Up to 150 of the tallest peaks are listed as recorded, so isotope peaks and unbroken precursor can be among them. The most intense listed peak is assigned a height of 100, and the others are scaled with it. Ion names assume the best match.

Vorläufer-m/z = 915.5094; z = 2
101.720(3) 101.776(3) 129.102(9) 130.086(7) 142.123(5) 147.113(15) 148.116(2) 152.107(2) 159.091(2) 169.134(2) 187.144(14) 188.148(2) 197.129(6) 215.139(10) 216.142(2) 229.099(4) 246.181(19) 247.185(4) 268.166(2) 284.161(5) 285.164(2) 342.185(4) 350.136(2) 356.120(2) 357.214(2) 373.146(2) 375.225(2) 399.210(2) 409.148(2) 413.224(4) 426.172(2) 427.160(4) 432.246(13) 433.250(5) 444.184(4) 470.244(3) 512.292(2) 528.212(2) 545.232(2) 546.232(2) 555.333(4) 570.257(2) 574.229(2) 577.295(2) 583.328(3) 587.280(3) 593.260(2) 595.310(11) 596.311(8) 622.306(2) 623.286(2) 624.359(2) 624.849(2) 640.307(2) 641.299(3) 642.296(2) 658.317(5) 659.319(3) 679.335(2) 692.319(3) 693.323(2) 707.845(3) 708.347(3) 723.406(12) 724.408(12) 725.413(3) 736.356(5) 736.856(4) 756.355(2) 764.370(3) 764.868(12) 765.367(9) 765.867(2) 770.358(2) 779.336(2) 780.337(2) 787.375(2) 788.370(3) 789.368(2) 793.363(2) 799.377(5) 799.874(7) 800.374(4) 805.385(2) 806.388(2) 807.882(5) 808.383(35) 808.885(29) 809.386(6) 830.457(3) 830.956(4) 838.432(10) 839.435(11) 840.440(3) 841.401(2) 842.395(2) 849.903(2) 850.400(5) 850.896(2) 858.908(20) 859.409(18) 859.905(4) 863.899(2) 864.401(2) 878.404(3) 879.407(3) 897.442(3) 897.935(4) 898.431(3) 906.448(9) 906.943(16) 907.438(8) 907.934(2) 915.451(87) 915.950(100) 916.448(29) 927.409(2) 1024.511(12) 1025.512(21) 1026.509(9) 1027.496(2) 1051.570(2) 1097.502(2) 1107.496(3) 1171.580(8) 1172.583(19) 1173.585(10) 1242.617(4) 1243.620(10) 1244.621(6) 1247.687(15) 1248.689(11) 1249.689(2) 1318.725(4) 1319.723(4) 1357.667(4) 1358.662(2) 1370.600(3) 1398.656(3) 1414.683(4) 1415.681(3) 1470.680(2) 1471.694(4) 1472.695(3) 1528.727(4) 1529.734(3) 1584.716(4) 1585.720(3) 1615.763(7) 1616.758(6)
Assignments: y1 147.113, y7 724.408, y10 1051.570, y12 1247.687, y13 1318.725, y16(2+) 830.457, b3 268.166, b4 399.210, b5 512.292, b6 583.328, y1-H2O 129.102, y1-NH3 130.086, a6 555.333, y1 iso1 148.116, y7 iso1 725.413, y16(2+) iso1 830.956, y12 iso1 1248.689, y12 iso2 1249.689, y13 iso1 1319.723
Likeliest peptide: GLPMLAPVAQQQGAHLAK
Est. probability: 90%
Mods: none
Calculated mass: 1828.9982 Da
Matched intensity: 11%
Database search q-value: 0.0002
Species: Cellulophaga lytica
Precursor neutral mass: 1829.004 Da

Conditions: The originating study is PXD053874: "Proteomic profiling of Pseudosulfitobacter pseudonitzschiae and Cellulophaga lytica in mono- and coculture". The study covers Cellulophaga lytica and Pseudosulfitobacter pseudonitzschiae. Experimental condition: material: cells from agar colonies; medium: RMAR agar (1.2% agar). Cleaved with trypsin. Fragmentation was carried out by HCD, with Orbitrap Exploris 480 as the instrument.